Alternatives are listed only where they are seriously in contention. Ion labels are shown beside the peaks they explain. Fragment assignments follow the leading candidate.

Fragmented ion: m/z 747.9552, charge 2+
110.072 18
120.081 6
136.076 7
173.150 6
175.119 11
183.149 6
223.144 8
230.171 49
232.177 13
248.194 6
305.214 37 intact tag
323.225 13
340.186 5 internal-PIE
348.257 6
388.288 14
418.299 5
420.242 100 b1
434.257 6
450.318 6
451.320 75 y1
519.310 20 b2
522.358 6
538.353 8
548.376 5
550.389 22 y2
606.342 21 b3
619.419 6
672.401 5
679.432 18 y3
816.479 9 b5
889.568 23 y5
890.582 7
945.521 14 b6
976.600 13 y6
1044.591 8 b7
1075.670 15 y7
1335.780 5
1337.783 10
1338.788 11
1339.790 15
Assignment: (tmtpro)-N(deam)VSPIEVK(tmtpro)
Confidence: confident
Other contenders: none
Modified residues: a TMTpro tag on the N-terminus, deamidation on N1 and a TMTpro tag on K8

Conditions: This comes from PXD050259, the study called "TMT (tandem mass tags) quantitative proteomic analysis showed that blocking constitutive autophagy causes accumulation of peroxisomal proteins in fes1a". The sample derives from Arabidopsis thaliana. The sample: material: seedlings; medium: MS solid medium. Enzyme used for proteolysis: trypsin. Fragment spectra were generated by HCD and measured on Q Exactive HF.